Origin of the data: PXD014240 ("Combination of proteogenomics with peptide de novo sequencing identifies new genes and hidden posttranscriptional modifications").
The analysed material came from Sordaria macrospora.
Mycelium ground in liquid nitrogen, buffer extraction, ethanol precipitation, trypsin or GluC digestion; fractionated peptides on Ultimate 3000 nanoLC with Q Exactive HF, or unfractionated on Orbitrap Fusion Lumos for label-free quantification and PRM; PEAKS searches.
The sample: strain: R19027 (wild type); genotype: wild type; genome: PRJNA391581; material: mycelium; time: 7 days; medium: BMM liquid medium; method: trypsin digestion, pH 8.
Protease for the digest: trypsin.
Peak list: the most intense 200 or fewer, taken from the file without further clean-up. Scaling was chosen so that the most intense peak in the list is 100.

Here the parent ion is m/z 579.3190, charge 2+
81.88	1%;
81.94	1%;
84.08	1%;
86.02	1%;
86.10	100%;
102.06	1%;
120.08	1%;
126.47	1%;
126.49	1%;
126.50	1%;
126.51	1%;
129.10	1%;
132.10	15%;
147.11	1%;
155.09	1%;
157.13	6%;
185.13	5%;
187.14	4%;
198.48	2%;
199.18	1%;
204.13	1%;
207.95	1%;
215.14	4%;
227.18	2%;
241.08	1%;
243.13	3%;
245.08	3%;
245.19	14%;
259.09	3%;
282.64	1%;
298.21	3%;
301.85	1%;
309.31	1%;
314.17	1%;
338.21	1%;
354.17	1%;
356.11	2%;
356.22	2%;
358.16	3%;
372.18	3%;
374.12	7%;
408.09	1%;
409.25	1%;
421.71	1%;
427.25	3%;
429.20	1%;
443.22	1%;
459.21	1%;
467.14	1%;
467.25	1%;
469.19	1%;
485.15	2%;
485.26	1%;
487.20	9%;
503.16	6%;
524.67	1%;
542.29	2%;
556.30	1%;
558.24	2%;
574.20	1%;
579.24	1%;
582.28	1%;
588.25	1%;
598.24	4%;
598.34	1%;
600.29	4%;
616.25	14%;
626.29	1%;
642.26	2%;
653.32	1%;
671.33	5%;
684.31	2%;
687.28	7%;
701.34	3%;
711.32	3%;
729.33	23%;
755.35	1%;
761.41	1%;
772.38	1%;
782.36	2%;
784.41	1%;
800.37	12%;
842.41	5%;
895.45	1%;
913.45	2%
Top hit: IEDEEILAIL
Confidence: 99%
Molecular formula: C52H88N10O19 | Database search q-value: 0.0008 | Protein match: Curved DNA-binding protein (SMACR_01860, A0A8S8ZYR5) | Taxon: Sordaria macrospora | Observed mass: 1156.623 Da | Residues whose order the peaks leave open: I1-E2
Peak annotations: 86.10 -> imm. L/I; 102.06 -> imm. E; 132.10 -> y1; 157.13 -> LA-28 internal; 185.13 -> LA internal; 215.14 -> a2; 227.18 -> y2-18; 241.08 -> EE-18 internal; 243.13 -> b2; 245.08 -> ED internal; 245.19 -> y2; 259.09 -> EE internal; 298.21 -> y3-18; 338.21 -> EIL-18 internal; 354.17 -> EEI-18 internal; 356.11 -> EDE-18 internal; 356.22 -> EIL internal; 358.16 -> b3; 372.18 -> EEI internal; 374.12 -> EDE internal; 427.25 -> EILA internal; 459.21 -> a4; 469.19 -> b4-18; 485.26 -> EEIL internal; 487.20 -> b4; 503.16 -> EDEE internal; 588.25 -> a5; 598.24 -> b5-18; 616.25 -> b5; 711.32 -> b6-18; 729.33 -> b6; 842.41 -> b7; 895.45 -> b8-18; 913.45 -> b8